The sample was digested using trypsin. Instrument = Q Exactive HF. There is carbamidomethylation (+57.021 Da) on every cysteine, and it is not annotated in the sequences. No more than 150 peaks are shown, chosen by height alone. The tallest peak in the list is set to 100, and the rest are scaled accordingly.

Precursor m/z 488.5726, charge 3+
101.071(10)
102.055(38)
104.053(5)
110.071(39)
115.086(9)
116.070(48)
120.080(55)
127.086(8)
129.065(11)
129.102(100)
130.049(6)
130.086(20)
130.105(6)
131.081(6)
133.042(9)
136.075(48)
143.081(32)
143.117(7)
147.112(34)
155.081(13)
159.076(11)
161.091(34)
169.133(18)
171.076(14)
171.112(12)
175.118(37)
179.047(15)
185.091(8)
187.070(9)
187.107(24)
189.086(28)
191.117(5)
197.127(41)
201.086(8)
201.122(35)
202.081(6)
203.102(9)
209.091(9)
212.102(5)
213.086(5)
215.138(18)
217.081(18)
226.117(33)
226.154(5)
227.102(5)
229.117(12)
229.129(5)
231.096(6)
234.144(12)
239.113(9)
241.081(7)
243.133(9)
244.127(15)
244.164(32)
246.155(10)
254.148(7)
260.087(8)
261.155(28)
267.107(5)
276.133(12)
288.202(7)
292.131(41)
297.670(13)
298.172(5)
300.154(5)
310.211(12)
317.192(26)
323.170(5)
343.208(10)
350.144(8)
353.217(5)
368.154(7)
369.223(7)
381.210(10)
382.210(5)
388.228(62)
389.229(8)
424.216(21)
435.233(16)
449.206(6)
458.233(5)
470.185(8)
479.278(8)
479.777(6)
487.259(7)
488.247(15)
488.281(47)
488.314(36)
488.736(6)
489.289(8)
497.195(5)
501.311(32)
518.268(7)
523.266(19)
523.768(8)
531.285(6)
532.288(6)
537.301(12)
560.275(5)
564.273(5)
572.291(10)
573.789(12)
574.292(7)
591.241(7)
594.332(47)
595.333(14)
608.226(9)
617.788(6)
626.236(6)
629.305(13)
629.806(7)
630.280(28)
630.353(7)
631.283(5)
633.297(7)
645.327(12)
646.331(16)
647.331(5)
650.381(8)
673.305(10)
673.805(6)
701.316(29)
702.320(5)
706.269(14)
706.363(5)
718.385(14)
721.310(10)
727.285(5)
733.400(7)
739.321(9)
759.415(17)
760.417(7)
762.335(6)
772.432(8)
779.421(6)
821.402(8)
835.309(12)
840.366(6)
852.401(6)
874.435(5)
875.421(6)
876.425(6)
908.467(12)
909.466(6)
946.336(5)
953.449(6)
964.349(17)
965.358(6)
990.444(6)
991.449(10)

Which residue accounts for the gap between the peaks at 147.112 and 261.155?
gap=114.043; residue=asparagine (N); residue mass=114.043

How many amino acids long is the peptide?
It has 12 residues.

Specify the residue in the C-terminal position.
K, that is, lysine.

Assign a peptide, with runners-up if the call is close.
STETHEELLYNK
Confidence in the match: firm, 99%

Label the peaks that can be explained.
129.102: y1-H2O+
136.075: immonium Y
110.071: immonium H
102.055: immonium E
161.091: a2+
147.112: y1+
261.155: y2+
189.086: b2+
424.216: y3+
130.086: y1-NH3+
523.266: y8++
244.127: y2-NH3+
171.076: b2-H2O+
629.305: y10-H2O++
573.789: y9++
537.301: y4+
908.467: y7+
381.210: y6-H2O++
523.768: y8++ isotope
350.144: internal ETH-H2O
650.381: y5+
368.154: internal ETH
574.292: y9++ isotope
629.806: y10-H2O++ isotope
909.466: y7+ isotope
779.421: y6+
131.081: y2++
130.105: y1-H2O+ isotope
497.195: internal ETHE

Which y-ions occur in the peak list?
y1, y2, y3, y4, y5, y6, y7, y8 and y9.